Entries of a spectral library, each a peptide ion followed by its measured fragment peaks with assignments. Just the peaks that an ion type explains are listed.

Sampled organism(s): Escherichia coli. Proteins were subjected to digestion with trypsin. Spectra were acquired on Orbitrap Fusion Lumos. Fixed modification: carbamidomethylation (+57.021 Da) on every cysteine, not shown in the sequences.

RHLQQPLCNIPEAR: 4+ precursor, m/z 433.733
x = 175.119 | rel = 197 | id = y1+; x = 236.629 | rel = 130 | id = y4++; x = 246.156 | rel = 212 | id = y2+; x = 276.155 | rel = 131 | id = b2-H2O+; x = 332.188 | rel = 226 | id = b5++
x = 380.715 | rel = 141 | id = b6++; x = 389.240 | rel = 116 | id = b3-H2O+; x = 437.256 | rel = 250 | id = b7++; x = 472.252 | rel = 999 | id = y4+; x = 517.272 | rel = 135 | id = b8++
x = 574.293 | rel = 371 | id = b9++; x = 663.369 | rel = 326 | id = b5+
Estimated confidence: confident

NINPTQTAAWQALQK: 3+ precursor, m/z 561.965
x = 159.092 | rel = 259 | id = immonium W; x = 200.139 | rel = 682 | id = a2+; x = 212.103 | rel = 92 | id = int. NP; x = 228.134 | rel = 484 | id = b2+; x = 258.124 | rel = 71 | id = int. AW
x = 258.145 | rel = 86 | id = y2-NH3+; x = 275.171 | rel = 91 | id = y2+; x = 342.177 | rel = 147 | id = b3+; x = 378.706 | rel = 73 | id = y6-NH3++; x = 387.219 | rel = 194 | id = y6++
x = 388.255 | rel = 152 | id = y3+; x = 422.737 | rel = 120 | id = y7++; x = 459.293 | rel = 308 | id = y4+; x = 555.962 | rel = 104 | id = precursor-H2O+++; x = 570.325 | rel = 100 | id = y5-NH3+
x = 587.351 | rel = 402 | id = y5+; x = 662.854 | rel = 82 | id = y12-H2O++; x = 668.336 | rel = 114 | id = b6+; x = 671.859 | rel = 201 | id = y12++; x = 719.875 | rel = 204 | id = y13-H2O++
x = 728.881 | rel = 466 | id = y13++; x = 751.372 | rel = 141 | id = b7-H2O+; x = 756.405 | rel = 58 | id = y6-NH3+; x = 769.384 | rel = 164 | id = b7+; x = 773.430 | rel = 778 | id = y6+
x = 840.420 | rel = 179 | id = b8+; x = 844.467 | rel = 999 | id = y7+; x = 894.431 | rel = 78 | id = b9-NH3+; x = 911.458 | rel = 232 | id = b9+; x = 915.504 | rel = 281 | id = y8+
x = 1016.551 | rel = 218 | id = y9+
Estimated confidence: confident